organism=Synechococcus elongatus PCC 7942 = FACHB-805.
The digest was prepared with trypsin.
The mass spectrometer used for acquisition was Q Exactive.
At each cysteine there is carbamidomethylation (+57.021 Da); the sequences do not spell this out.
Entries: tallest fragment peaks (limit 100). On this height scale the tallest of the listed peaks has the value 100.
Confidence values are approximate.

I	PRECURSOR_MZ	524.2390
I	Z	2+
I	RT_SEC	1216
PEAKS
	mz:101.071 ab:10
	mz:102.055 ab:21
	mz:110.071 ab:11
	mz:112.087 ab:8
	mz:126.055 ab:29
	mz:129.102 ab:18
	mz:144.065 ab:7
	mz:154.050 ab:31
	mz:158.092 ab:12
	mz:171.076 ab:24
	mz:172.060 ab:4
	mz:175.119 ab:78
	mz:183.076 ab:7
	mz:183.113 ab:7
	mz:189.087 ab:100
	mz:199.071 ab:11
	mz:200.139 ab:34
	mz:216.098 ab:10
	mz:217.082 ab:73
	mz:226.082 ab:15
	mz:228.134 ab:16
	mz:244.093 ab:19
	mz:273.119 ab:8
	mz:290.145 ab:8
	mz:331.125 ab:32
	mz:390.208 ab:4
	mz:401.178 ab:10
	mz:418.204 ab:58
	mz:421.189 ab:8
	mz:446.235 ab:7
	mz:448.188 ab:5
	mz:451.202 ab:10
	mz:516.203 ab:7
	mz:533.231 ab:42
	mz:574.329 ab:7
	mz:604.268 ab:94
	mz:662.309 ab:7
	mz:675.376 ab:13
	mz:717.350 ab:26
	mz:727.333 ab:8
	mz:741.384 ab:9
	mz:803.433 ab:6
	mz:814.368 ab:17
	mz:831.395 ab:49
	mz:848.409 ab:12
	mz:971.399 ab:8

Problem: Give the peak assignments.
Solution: 101.071 (Q immonium) | 102.055 (E immonium) | 112.087 (R-NH3 immonium) | 158.092 (y1-NH3+) | 175.119 (y1+) | 189.087 (a2+) | 199.071 (b2-H2O+) | 200.139 (internal NL-CO) | 216.098 (internal EN-CO) | 217.082 (b2+) | 226.082 (internal EN-H2O) | 228.134 (internal NL) | 244.093 (internal EN) | 273.119 (y2-NH3+) | 290.145 (y2+) | 331.125 (b3+) | 401.178 (y3-NH3+) | 418.204 (y3+) | 516.203 (y4-NH3+) | 533.231 (y4+) | 604.268 (y5+) | 717.350 (y6+) | 814.368 (y7-NH3+) | 831.395 (y7+)

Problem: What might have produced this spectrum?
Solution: SENLADQDR
Conf.: very high

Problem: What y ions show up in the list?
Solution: y1, y2, y3, y4, y5, y6 and y7.

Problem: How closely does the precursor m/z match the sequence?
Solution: Error in ppm: +0.6 (calculated m/z 524.2387).